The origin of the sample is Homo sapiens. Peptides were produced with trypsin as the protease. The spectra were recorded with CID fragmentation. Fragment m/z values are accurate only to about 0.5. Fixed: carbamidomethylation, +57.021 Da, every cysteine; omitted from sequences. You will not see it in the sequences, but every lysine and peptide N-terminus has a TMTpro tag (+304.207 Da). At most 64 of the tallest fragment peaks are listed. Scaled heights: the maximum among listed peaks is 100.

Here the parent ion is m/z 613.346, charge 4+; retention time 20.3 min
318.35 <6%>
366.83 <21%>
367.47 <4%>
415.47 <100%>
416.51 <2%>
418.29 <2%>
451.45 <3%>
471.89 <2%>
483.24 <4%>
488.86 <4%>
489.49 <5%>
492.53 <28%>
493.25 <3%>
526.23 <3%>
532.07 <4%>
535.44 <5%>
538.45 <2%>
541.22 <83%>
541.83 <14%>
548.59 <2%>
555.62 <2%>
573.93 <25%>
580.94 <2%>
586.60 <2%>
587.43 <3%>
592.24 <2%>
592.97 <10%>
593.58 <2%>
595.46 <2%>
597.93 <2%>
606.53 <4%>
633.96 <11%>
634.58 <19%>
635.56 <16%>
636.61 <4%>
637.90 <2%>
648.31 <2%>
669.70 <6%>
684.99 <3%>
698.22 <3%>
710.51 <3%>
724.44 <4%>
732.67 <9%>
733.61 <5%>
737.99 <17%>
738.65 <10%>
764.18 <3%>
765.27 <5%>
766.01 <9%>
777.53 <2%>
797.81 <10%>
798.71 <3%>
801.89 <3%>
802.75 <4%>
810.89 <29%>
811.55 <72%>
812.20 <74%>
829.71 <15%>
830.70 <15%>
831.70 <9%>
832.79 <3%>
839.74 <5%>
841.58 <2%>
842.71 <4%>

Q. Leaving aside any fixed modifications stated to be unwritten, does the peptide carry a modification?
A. None to report.

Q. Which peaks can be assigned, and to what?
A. y1+ = 451.45; y2+ = 538.45; y4+ = 732.67; y5+ = 829.71; y5++ = 415.47; y8++ = 592.97; b6++ = 633.96; b8++ = 737.99; b8+++ = 492.53; b9++ = 811.55; b10+++ = 573.93; y4+ 13C = 733.61

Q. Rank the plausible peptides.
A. {"GNQDKDAHFPPPSK": "confident"}

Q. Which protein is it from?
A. OCIA domain-containing protein 2 (OCIAD2, Q56VL3), residues 8 to 21.